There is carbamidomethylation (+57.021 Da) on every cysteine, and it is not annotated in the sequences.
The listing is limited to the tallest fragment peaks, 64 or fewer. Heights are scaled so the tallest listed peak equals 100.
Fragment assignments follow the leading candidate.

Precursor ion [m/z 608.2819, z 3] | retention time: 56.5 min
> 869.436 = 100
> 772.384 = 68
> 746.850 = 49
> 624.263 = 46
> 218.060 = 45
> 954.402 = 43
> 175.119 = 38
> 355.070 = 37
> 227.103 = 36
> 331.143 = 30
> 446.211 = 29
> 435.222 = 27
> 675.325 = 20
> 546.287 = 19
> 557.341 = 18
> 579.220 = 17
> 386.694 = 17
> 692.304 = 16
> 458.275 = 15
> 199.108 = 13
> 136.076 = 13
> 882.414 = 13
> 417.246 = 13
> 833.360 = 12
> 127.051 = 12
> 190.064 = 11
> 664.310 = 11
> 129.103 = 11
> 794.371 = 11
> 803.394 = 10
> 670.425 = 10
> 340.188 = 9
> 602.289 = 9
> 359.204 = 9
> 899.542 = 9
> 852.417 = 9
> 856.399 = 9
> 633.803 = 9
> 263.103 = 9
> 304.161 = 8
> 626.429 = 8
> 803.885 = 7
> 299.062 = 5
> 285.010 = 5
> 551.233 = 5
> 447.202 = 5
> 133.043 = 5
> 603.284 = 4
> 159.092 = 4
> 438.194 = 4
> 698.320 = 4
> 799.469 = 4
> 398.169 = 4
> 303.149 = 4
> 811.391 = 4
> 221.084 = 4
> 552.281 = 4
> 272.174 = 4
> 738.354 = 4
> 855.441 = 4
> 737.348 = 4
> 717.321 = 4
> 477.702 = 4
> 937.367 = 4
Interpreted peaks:
175.119 → y1+ +R
304.161 → y2+ +E
417.246 → y3+ +L
546.287 → y4+ +E
675.325 → y5+ +E
772.384 → y6+ +P
386.694 → y6++
869.436 → y7+ +P
435.222 → y7++
698.320 → y11++
746.850 → y12++ +P
803.394 → y13++ +L
218.060 → b2+ +CG
331.143 → b3+ +L
579.220 → b5+ +PE[+21.9819]
692.304 → b6+ +I
954.402 → b8+ +FD
852.417 → y7-NH3+
133.043 → a1+
190.064 → a2+
303.149 → a3+
664.310 → a6+
199.108 → PE-CO internal
227.103 → PE internal
263.103 → FD internal
624.263 → PE[+21.9819]IFD internal
Leading candidate: CGLPEIFDPPEELER with a sodium ion in place of a proton (+21.982 Da) (unlocalised) (confidence 90%)
Protein's organism: Homo sapiens; Observed mass: 1821.824 Da

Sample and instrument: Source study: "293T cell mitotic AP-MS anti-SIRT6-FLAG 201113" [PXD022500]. This one is from Homo sapiens. Sample details: strain: HEK293T; material: cells; treatment: paclitaxel (mitotic arrest); time: mitosis; medium: DMEM with 10% fetal bovine serum; extract: anti-FLAG immunoprecipitation, in-gel digest. Digested with trypsin. Recorded with HCD fragmentation (instrument: Q Exactive HF).